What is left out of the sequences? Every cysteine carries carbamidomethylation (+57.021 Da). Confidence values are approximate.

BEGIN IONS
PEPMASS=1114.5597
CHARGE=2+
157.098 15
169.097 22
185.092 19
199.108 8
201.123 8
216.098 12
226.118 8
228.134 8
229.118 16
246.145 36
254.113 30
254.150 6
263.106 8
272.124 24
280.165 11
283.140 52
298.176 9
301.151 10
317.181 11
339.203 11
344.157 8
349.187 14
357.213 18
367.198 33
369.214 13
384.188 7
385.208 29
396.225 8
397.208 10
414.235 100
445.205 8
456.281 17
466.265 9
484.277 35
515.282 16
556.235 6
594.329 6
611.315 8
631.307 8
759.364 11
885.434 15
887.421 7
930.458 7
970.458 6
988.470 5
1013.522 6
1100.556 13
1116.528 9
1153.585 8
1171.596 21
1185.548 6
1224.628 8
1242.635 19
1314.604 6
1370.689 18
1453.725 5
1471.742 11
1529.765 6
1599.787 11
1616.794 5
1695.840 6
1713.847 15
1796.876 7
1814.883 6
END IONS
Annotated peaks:
* 157.098 = a2+
* 169.097 = internal PA
* 185.092 = b2+
* 199.108 = internal TP
* 201.123 = internal SL
* 216.098 = internal QS
* 228.134 = y2-H2O+
* 229.118 = y2-NH3+
* 246.145 = y2+
* 254.113 = b3-H2O+
* 272.124 = b3+
* 280.165 = internal PSL-H2O
* 283.140 = internal PAN
* 298.176 = internal PSL
* 301.151 = internal AQT
* 317.181 = y3+
* 344.157 = internal TQN
* 357.213 = a4+
* 367.198 = b4-H2O+
* 384.188 = internal NTPA
* 385.208 = b4+
* 396.225 = y4-H2O+
* 397.208 = y4-NH3+
* 414.235 = y4+
* 445.205 = internal TQNT
* 456.281 = a5+
* 466.265 = b5-H2O+
* 484.277 = b5+
* 515.282 = y5+
* 594.329 = b6-H2O+
* 611.315 = y6-H2O+
* 885.434 = b9+
* 1013.522 = b10+
* 1100.556 = b11+
* 1153.585 = b12-H2O+
* 1171.596 = b12+
* 1224.628 = b13-H2O+
* 1242.635 = b13+
* 1370.689 = b14+
* 1453.725 = b15-H2O+
* 1471.742 = b15+
* 1529.765 = y15+
* 1599.787 = b16+
* 1616.794 = y16+
* 1695.840 = b17-H2O+
* 1713.847 = b17+
* 1796.876 = b18-H2O+
* 1814.883 = b18+
Assignment: SPSLVQSGEKSAAQTQNTPANL [almost certain]
PTMs: none; Elemental formula: C92H154N28O36; Monoisotopic mass: 2227.1081 Da; Precursor mass error: -1.4 ppm; Intensity explained: 86%; Species: Caenorhabditis elegans; Order not shown by the fragments: S1-P2, G8-E9, N21-L22

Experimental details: This sample is of Caenorhabditis elegans origin. Experimental condition: strain: syp-4::ha(ie29); gfp::cosa-1(meIs8); genotype: HA-tagged SYP-4, GFP-tagged COSA-1; material: meiotic nuclei from germline; time: young adult (48 hours after L1); medium: peptone-enriched nematode growth medium with E. coli OP50; treatment: bait: anti-HA antibody (SYP-4::HA); extract: anti-HA immunoprecipitation, in-gel digestion. The protein sample was treated with chymotrypsin for digestion.